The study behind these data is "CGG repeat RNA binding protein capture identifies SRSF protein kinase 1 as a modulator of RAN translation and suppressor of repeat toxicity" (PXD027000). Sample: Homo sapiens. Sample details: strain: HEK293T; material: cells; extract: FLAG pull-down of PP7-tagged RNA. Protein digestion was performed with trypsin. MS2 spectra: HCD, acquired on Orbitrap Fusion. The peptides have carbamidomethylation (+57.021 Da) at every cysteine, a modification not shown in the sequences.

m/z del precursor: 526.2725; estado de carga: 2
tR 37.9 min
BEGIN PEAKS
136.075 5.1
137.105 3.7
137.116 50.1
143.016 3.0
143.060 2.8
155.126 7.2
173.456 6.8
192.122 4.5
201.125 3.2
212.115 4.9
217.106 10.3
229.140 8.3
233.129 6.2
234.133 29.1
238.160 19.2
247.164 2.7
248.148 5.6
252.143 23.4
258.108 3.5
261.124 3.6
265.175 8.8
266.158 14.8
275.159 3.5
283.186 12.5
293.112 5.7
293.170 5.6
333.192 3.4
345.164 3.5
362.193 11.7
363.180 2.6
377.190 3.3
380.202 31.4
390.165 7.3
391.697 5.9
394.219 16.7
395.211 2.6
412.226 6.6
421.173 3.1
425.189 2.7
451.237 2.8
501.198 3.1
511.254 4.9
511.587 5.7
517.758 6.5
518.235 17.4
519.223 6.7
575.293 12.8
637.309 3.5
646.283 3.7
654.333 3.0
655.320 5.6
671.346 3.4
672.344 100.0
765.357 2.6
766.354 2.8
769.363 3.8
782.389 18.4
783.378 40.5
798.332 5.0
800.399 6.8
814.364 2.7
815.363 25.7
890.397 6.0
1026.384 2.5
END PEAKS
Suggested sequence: DK[+8.0142]QPYEQK[+8.0142]
Chance of being right: 99%
Modifications: a heavy SILAC label on K2 and a heavy SILAC label on K8
Calculated mass: 1050.5317 Da
Error: -1.2 ppm
Cleavages seen: 6 of 7
Protein: High mobility group protein B2 (HMGB2, P26583)
Residues: 140-147
Protein's organism: Homo sapiens
Precursor neutral mass: 1050.530 Da
Order not shown by the fragments: D1-K2
Peak labels:
136.075	immonium Y
137.116	y_1-H2O
155.126	y_1
233.129	internal PY-CO
234.133	b_2-H2O
252.143	b_2
258.108	internal EQ
261.124	internal PY
265.175	y_2-H2O
266.158	y_2-NH3
283.186	y_2
293.112	internal YE
362.193	b_3-H2O
363.180	b_3-NH3
380.202	b_3
390.165	internal PYE
391.697	y_6-H2O++
394.219	y_3-H2O
412.226	y_3
421.173	internal YEQ
517.758	precursor-NH3++
575.293	y_4
654.333	y_5-H2O
655.320	y_5-NH3
672.344	y_5
769.363	b_6
782.389	y_6-H2O
783.378	y_6-NH3
800.399	y_6